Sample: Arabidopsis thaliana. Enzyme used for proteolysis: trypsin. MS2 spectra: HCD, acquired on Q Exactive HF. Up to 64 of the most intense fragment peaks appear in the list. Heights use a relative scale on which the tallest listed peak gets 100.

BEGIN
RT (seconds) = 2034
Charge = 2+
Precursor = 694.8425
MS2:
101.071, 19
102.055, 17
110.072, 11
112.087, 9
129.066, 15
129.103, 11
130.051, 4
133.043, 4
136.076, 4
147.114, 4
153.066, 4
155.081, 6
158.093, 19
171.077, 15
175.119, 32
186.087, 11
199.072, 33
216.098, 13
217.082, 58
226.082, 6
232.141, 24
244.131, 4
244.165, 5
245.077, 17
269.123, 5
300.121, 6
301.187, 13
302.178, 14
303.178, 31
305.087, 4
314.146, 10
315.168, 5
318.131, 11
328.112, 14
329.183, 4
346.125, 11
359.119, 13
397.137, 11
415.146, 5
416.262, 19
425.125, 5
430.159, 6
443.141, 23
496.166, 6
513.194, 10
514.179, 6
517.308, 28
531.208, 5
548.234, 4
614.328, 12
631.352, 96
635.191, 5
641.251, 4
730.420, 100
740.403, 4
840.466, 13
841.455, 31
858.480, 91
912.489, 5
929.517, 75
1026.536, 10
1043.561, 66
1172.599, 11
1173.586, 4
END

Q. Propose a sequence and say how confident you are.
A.
1. TN(deam)ENAQVNTLAGR (0.98)

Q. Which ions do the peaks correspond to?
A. y1 at 175.12, y2 at 232.14, y3 at 303.18, y4 at 416.26, y5 at 517.31, y6 at 631.35, y7 at 730.42, y8 at 858.48, y9 at 929.52, y10 at 1043.56, y11 at 1172.60, b2 at 217.08, b3 at 346.13, b5 at 531.21, y1-NH3 at 158.09, y6-NH3 at 614.33, y8-H2O at 840.47, y8-NH3 at 841.46, y9-NH3 at 912.49, y10-NH3 at 1026.54, b2-H2O at 199.07, b3-H2O at 328.11, b4-NH3 at 443.14, b5-H2O at 513.19, b5-NH3 at 514.18, b6-H2O at 641.25, a3 at 318.13, internal AG at 129.07, internal NA at 186.09, internal NT at 216.10, internal N(deam)E at 245.08, internal NAQ at 314.15, internal VNT at 315.17, internal NTL at 329.18, internal N(deam)EN at 359.12, internal N(deam)ENA at 430.16, imm(Q) at 101.07, imm(E) at 102.06, imm(R-NH3) at 112.09

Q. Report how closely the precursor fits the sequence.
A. Taking 694.8419 as the calculated m/z, the error equals +0.9 ppm.